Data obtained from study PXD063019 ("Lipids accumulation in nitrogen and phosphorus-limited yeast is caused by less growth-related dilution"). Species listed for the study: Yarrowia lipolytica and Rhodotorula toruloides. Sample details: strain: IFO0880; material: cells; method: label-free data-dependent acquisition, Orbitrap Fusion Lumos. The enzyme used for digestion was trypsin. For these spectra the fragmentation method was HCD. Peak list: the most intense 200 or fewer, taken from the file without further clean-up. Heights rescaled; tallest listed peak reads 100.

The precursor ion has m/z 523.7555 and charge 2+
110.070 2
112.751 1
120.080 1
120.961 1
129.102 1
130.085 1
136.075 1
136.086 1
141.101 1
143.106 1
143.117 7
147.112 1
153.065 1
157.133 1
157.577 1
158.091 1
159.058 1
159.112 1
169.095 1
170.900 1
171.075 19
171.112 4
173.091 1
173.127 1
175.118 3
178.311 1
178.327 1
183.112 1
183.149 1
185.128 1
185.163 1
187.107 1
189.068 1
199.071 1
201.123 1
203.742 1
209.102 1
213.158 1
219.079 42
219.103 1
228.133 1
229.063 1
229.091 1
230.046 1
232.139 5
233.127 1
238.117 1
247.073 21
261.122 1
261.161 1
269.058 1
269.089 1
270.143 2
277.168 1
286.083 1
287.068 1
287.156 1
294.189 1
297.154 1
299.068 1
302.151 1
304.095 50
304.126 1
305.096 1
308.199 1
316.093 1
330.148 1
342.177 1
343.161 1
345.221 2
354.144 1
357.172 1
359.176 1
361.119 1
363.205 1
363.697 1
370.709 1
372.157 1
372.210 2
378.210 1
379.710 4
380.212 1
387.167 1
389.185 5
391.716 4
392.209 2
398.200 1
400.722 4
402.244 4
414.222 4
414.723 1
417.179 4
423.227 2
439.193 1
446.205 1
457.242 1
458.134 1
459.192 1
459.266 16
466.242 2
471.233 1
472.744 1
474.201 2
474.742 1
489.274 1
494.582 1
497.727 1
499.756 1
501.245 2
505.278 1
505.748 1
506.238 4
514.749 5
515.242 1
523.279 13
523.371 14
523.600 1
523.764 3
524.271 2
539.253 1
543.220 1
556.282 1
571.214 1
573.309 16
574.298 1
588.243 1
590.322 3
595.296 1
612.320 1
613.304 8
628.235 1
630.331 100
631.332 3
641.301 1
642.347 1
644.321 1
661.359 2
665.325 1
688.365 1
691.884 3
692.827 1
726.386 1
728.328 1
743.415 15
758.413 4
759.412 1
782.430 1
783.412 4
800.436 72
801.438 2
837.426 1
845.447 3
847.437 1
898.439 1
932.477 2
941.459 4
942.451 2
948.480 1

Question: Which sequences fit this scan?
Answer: DMGLGNGGLGR
Match confidence: 0.99
Other candidates: none in contention

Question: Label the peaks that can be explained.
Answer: y7 630.331, y9 800.436, b3 304.095, a2 219.079, b2 247.073, y6 573.309, y5 459.266, y8 743.415, y7-NH3 613.304, internal GL-CO 143.117, a4 389.185, y2 232.139, p-H2O++ 514.749, y4 402.244, b4 417.179, y9-NH3 783.412, internal GL 171.112, y9++ 400.722, y7 isotope 631.332, y1 175.118, y9 isotope 801.438, y8++ 372.210, y10++ 466.242, b5 474.201, y3 345.221, y9-NH3++ 392.209, y6-NH3 556.282, internal MG 189.068, b3-H2O 286.083, p-NH3++ 515.242, y8-NH3 726.386, internal GLG 228.133, a5 446.205, b6-NH3 571.214, b2-H2O 229.063, y1-NH3 158.091, internal GLGN 342.177, internal MGL 302.151, internal GNG 229.091, b3 isotope 305.096, b6 588.243, y8-NH3++ 363.697, b7-NH3 628.235, internal MGLG 359.176, y6++ 287.156